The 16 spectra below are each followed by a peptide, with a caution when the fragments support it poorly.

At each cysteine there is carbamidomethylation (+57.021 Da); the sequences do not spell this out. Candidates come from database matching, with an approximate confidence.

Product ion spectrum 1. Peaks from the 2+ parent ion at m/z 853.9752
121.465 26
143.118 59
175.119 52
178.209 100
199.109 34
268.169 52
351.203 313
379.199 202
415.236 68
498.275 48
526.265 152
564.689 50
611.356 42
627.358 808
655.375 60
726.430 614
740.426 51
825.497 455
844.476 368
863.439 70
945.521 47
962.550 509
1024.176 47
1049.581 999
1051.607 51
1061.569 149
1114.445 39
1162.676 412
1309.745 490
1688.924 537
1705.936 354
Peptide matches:
  EPGIFISHVVPGGVAAR picked at isotope +1, probability 99%
Share of listed intensity explained: 81%
Cleavages seen: 9 of 16
Neutral mass: 1705.936 Da (M+1 peak)
Assignments: 175.119 is y1, 199.109 is a2, 379.199 is b4-H2O, 415.236 is PGIF internal, 526.265 is b5-H2O, 627.358 is y7, 655.375 is y13 2+, 726.430 is y8, 740.426 is y15 2+, 825.497 is y9, 844.476 is parent-H2O 2+, 863.439 is b8-H2O, 945.521 is y10-NH3, 962.550 is y10, 1049.581 is y11, 1061.569 is b10-H2O, 1162.676 is y12, 1309.745 is y13, 1705.936 is parent

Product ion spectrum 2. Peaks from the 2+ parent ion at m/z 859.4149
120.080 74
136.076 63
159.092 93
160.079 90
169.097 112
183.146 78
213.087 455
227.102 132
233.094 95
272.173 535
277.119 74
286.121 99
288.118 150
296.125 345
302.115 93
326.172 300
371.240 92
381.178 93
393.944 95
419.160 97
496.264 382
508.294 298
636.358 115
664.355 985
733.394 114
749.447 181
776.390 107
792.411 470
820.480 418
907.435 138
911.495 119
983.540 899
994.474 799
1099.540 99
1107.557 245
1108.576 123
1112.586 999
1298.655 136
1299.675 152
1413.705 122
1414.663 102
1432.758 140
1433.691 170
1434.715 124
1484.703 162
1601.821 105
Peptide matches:
  MTADWEYALQHVPR picked at isotope +1, probability 99%
Share of listed intensity explained: 43%
Cleavages seen: 11 of 13
Source protein: RNA (guanine-9-)-methyltransferase domain-containing protein 1 (LOC113501930, A0A7E5WF67)
Protein positions: 348-361
Protein's organism: Trichoplusia ni
Neutral mass: 1716.815 Da (M+1 peak)
Assignments: 136.076 is immonium Y, 159.092 is immonium W, 233.094 is b2, 272.173 is y2, 286.121 is b3-H2O, 288.118 is TAD internal, 302.115 is DW internal, 371.240 is y3, 419.160 is b4, 508.294 is y4, 636.358 is y5, 749.447 is y6, 820.480 is y7, 983.540 is y8, 1112.586 is y9, 1298.655 is y10, 1413.705 is y11, 1484.703 is y12

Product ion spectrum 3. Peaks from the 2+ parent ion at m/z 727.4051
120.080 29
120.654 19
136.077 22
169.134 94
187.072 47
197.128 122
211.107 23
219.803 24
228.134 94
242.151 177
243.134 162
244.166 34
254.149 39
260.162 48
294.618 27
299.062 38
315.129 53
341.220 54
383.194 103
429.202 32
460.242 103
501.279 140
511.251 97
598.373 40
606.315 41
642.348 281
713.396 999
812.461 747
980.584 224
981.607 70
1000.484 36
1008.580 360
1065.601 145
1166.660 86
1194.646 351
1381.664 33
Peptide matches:
  RTGAIVDVPVGEQL, probability 90%
Share of listed intensity explained: 85%
Cleavages seen: 6 of 13
Neutral mass: 1452.796 Da
Assignments: 169.134 is VP-CO internal, 187.072 is GE internal, 197.128 is VP internal, 242.151 is y2-H2O, 243.134 is y2-NH3, 254.149 is PVG internal, 260.162 is y2, 315.129 is GEQ internal, 341.220 is GAIV internal, 383.194 is PVGE internal, 429.202 is y4-NH3, 511.251 is PVGEQ internal, 598.373 is b6, 642.348 is y6, 713.396 is b7, 812.461 is b8, 980.584 is a10, 1008.580 is b10, 1065.601 is b11, 1166.660 is a12, 1194.646 is b12

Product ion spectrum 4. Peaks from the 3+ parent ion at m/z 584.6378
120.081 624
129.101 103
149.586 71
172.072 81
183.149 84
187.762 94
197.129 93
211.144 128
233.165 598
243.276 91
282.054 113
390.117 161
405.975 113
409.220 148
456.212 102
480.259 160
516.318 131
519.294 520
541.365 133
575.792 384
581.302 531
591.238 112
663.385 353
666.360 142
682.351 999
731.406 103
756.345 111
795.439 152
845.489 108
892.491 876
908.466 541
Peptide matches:
  SGSELLGNTPLTTAFSR picked at isotope +1, probability 90%
Share of listed intensity explained: 49%
Cleavages seen: 6 of 16
Source protein: Proline-, glutamic acid- and leucine-rich protein 1-like isoform X1 (LOC113497688, A0A7E5VXV9)
Protein positions: 143-159
Protein's organism: Trichoplusia ni
Neutral mass: 1750.892 Da (M+1 peak)
Assignments: 120.081 is immonium F, 172.072 is GN internal, 183.149 is PL-CO internal, 211.144 is PL internal, 409.220 is y3, 456.212 is b5-H2O, 480.259 is y4, 581.302 is y5, 682.351 is y6, 795.439 is y7, 892.491 is y8

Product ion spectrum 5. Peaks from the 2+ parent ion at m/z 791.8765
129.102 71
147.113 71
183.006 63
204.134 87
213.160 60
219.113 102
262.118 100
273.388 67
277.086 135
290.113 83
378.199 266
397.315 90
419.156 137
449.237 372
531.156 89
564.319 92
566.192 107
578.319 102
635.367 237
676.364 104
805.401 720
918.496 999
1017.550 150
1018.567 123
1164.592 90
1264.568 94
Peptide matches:
  W(+31.99)AEM(+15.99)VIENIASSGK, probability 85%
Share of listed intensity explained: 77%
Cleavages seen: 10 of 13
Neutral mass: 1581.738 Da
Assignments: 129.102 is y1-H2O, 147.113 is y1, 204.134 is y2, 213.160 is VI internal, 262.118 is a2, 277.086 is EM(+15.99) internal, 290.113 is b2, 378.199 is y4, 419.156 is b3, 449.237 is y5, 566.192 is b4, 676.364 is y7, 805.401 is y8, 918.496 is y9, 1017.550 is y10, 1164.592 is y11

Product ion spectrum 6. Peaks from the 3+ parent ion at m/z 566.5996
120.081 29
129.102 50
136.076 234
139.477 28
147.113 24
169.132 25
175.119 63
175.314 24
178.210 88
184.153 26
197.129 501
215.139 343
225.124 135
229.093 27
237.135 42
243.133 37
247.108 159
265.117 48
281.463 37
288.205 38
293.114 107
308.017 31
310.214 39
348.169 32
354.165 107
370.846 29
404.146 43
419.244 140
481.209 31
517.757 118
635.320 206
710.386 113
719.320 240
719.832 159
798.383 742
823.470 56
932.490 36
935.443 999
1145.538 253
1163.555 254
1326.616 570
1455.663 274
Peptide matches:
  ELEYEVHYTN(+0.98)MIR, probability 98%
Share of listed intensity explained: 78%
Cleavages seen: 10 of 12
Source protein: Sortilin-related receptor (LOC113495973, A0A7E5VR08)
Protein positions: 2001-2013
Protein's organism: Trichoplusia ni
Neutral mass: 1696.777 Da
Assignments: 136.076 is immonium Y, 175.119 is y1, 215.139 is a2, 225.124 is b2-H2O, 237.135 is VH internal, 243.133 is b2, 247.108 is YT-H2O internal, 265.117 is YT internal, 288.205 is y2, 293.114 is EY internal, 354.165 is b3-H2O, 419.244 is y3, 517.757 is y8 2+, 635.320 is y5, 719.320 is y11-H2O 2+, 798.383 is y6, 935.443 is y7, 1145.538 is y9-H2O, 1163.555 is y9, 1326.616 is y10, 1455.663 is y11

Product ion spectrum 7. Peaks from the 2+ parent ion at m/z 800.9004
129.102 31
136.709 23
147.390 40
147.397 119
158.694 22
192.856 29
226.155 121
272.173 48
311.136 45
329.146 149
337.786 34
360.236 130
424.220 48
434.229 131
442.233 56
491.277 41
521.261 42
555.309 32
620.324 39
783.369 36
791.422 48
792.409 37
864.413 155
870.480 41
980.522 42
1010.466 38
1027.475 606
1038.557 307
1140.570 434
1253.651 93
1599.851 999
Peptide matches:
  GSTTLIYNSTSDGKR picked at isotope +1, probability 90%
Share of listed intensity explained: 42%
Cleavages seen: 5 of 14
Source protein: LIM and SH3 domain protein Lasp (LOC113500321, A0A7E5W8R7)
Protein positions: 313-327
Protein's organism: Trichoplusia ni
Neutral mass: 1599.786 Da (M+1 peak)
Assignments: 329.146 is b4-H2O, 360.236 is y3, 442.233 is b5-H2O, 555.309 is b6-H2O, 864.413 is y8, 1010.466 is y9-NH3, 1027.475 is y9, 1140.570 is y10, 1253.651 is y11

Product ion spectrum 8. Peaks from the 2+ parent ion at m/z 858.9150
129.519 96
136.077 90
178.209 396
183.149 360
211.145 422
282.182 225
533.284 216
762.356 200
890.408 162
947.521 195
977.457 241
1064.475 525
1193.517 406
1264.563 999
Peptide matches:
  LEPIAESSGANN(+0.98)GAMVR, probability 85%
Share of listed intensity explained: 83%
Cleavages seen: 7 of 16
Source protein: Nucleoporin SEH1 (LOC113505304, A0A7E5WSG7)
Protein positions: 273-289
Protein's organism: Trichoplusia ni
Neutral mass: 1715.815 Da
Assignments: 183.149 is PI-CO internal, 211.145 is PI internal, 282.182 is PIA internal, 533.284 is y5, 762.356 is y7, 890.408 is y9, 977.457 is y10, 1064.475 is y11, 1193.517 is y12, 1264.563 is y13

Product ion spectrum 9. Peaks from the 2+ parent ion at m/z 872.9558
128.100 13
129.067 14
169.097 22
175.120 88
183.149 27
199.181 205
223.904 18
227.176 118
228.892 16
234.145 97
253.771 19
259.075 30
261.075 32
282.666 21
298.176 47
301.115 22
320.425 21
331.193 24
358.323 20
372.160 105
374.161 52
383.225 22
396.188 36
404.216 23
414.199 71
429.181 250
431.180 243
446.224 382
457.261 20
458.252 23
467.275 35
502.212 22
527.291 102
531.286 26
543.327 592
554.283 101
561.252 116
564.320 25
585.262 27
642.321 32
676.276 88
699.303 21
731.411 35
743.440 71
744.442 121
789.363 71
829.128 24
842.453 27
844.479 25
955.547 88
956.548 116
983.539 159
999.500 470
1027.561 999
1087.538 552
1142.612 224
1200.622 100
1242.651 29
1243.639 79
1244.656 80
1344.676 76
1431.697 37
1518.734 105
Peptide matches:
  LLSSGSISPILDDPDSK picked at isotope +1, probability 99%
Share of listed intensity explained: 28%
Cleavages seen: 7 of 16
Source protein: Tubulin-specific chaperone D (LOC113500838, A0A7E5WAT0)
Protein positions: 1059-1075
Protein's organism: Trichoplusia ni
Neutral mass: 1743.897 Da (M+1 peak)
Assignments: 199.181 is a2, 227.176 is b2, 234.145 is y2, 298.176 is ISP internal, 383.225 is b4-H2O, 446.224 is y4, 554.283 is PILDD internal, 561.252 is y5, 676.276 is y6, 789.363 is y7, 955.547 is b10, 956.548 is b10 M+1, 999.500 is y9

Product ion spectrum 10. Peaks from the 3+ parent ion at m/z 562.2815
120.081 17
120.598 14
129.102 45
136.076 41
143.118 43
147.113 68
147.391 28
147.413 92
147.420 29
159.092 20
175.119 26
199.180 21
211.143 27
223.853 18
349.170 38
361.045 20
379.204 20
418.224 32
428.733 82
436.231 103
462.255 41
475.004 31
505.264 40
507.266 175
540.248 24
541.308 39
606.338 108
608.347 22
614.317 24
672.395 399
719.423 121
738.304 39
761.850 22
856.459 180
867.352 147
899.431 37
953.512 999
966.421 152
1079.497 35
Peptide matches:
  HIEENDEVLVAGFGR, probability 99%
Share of listed intensity explained: 28%
Cleavages seen: 8 of 14
Neutral mass: 1683.823 Da
Assignments: 120.081 is immonium F, 175.119 is y1, 379.204 is y3, 436.231 is y4, 507.266 is y5, 540.248 is b9 2+, 606.338 is y6, 719.423 is y7, 738.304 is b6, 867.352 is b7, 966.421 is b8, 1079.497 is b9

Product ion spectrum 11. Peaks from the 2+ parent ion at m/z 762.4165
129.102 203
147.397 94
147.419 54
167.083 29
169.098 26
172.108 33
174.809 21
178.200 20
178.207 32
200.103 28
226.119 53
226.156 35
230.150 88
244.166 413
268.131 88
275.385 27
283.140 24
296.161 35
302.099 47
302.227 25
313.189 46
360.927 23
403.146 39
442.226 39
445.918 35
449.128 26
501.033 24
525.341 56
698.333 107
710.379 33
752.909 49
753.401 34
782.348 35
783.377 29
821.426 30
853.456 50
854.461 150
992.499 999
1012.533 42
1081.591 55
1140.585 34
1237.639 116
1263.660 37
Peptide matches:
  QALEQADNKPAIPK picked at isotope +1, probability 80%
Neutral mass: 1522.818 Da (M+1 peak)
Assignments: 129.102 is y1-H2O, 172.108 is a2, 200.103 is b2, 226.156 is y2-H2O, 244.166 is y2, 296.161 is b3-NH3, 313.189 is b3, 442.226 is b4, 525.341 is y5, 752.909 is parent-H2O 2+, 753.401 is parent-NH3 2+, 1081.591 is y10

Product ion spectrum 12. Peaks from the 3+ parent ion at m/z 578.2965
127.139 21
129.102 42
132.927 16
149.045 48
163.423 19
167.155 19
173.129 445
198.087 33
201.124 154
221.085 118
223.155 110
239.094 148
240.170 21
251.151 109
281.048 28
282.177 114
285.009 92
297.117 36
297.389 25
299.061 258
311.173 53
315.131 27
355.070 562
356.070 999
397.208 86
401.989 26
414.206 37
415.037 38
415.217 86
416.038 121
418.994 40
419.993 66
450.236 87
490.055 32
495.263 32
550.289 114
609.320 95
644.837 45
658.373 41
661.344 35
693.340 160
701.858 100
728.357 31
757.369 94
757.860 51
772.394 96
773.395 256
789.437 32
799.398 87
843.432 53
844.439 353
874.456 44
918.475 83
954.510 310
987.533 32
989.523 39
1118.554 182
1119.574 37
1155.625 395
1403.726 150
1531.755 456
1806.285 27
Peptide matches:
  SLENAVEAEKTAQWR picked at isotope +1, probability 99%
Share of listed intensity explained: 27%
Cleavages seen: 9 of 14
Source protein: ATP synthase subunit b (LOC113502221, A0A7E5WGH6)
Protein positions: 138-152
Protein's organism: Trichoplusia ni
Neutral mass: 1731.868 Da (M+1 peak)
Assignments: 173.129 is a2, 201.124 is b2, 315.131 is ENA internal, 495.263 is y8 2+, 609.320 is y10 2+, 644.837 is y11 2+, 661.344 is y5, 693.340 is y12-NH3 2+, 701.858 is y12 2+, 757.369 is y13-H2O 2+, 757.860 is y13-NH3 2+, 789.437 is y6, 918.475 is y7, 989.523 is y8, 1118.554 is y9, 1531.755 is y13

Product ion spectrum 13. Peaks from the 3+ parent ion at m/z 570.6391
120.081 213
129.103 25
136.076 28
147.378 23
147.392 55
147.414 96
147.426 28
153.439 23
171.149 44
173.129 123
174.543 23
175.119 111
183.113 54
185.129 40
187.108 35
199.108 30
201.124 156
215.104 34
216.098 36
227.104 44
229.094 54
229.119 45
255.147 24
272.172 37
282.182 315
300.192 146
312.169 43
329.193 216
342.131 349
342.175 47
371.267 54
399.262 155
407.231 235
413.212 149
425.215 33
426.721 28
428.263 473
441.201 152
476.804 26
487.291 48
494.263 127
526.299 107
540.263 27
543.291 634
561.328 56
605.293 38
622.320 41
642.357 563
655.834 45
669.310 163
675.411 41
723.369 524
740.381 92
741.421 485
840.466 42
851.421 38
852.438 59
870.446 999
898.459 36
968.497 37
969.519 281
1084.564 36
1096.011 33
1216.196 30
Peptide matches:
  VTVVPEDVEVVDVGPR picked at isotope +1, probability 90%
Share of listed intensity explained: 55%
Cleavages seen: 12 of 15
Source protein: Hemolin (LOC113493366, A0A7E5VFP6)
Protein positions: 593-608
Protein's organism: Trichoplusia ni
Neutral mass: 1708.895 Da (M+1 peak)
Assignments: 173.129 is a2, 175.119 is y1, 183.113 is b2-H2O, 187.108 is DV-CO internal, 199.108 is PE-CO internal, 201.124 is b2, 215.104 is DV internal, 227.104 is PE internal, 229.119 is VE internal, 255.147 is y2-NH3, 272.172 is y2, 282.182 is b3-H2O, 300.192 is b3, 312.169 is y3-NH3, 329.193 is y3, 342.131 is PED internal, 371.267 is a4, 399.262 is b4, 428.263 is y4, 441.201 is VPED internal, 543.291 is y5, 642.357 is y6, 655.834 is y12 2+, 669.310 is PEDVEV internal, 740.381 is b7, 741.421 is y7, 968.497 is b9, 1084.564 is y10

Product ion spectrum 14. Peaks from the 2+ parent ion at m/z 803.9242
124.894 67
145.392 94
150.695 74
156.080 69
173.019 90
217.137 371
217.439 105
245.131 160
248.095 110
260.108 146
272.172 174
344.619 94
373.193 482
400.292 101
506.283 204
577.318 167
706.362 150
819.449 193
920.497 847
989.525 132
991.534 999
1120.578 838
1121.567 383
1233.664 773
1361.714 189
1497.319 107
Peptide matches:
  IMQLEATLEAPHPR picked at isotope +1, probability 99%
Share of listed intensity explained: 80%
Cleavages seen: 10 of 13
Neutral mass: 1605.834 Da (M+1 peak)
Assignments: 217.137 is a2, 245.131 is b2, 260.108 is MQ internal, 272.172 is y2, 373.193 is b3, 506.283 is y4, 577.318 is y5, 706.362 is y6, 819.449 is y7, 920.497 is y8, 991.534 is y9, 1120.578 is y10, 1233.664 is y11, 1361.714 is y12

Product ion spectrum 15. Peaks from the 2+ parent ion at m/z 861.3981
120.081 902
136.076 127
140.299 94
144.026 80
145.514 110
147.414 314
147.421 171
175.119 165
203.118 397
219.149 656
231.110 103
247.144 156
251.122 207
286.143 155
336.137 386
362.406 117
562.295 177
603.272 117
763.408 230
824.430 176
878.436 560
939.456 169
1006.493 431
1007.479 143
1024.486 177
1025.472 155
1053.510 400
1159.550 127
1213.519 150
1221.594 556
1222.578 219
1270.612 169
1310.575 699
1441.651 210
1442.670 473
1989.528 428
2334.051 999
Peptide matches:
  FMGYSQQDAQEFLR picked at isotope +2, probability 99%
Share of listed intensity explained: 33%
Cleavages seen: 6 of 13
Neutral mass: 1720.782 Da (M+2 peak)
Assignments: 120.081 is immonium F, 136.076 is immonium Y, 175.119 is y1, 251.122 is a2, 336.137 is b3, 763.408 is y6, 878.436 is y7, 1006.493 is y8, 1221.594 is y10

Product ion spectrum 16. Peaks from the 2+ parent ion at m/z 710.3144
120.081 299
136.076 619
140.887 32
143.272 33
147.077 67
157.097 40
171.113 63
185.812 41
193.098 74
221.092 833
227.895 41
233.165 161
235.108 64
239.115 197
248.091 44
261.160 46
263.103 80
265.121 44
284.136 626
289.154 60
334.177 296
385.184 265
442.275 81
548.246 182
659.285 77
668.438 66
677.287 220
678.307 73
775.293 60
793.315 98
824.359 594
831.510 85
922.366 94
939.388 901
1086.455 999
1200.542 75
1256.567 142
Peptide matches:
  YGLFDFEYTHQ, probability 99%
Share of listed intensity explained: 89%
Cleavages seen: 10 of 10
Neutral mass: 1418.614 Da
Assignments: 120.081 is immonium F, 136.076 is immonium Y, 147.077 is y1, 171.113 is GL internal, 193.098 is a2, 221.092 is b2, 233.165 is LF-CO internal, 235.108 is FD-CO internal, 239.115 is TH internal, 261.160 is LF internal, 263.103 is FD internal, 265.121 is YT internal, 284.136 is y2, 334.177 is b3, 385.184 is y3, 548.246 is y4, 659.285 is y5-H2O, 677.287 is y5, 824.359 is y6, 922.366 is y7-NH3, 939.388 is y7, 1086.455 is y8, 1256.567 is y10

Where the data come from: Species listed for the study: Spodoptera frugiperda and Trichoplusia ni. Proteins were digested with trypsin. Processing: isotope clusters collapsed and converted to charge 1; other peaks left as measured.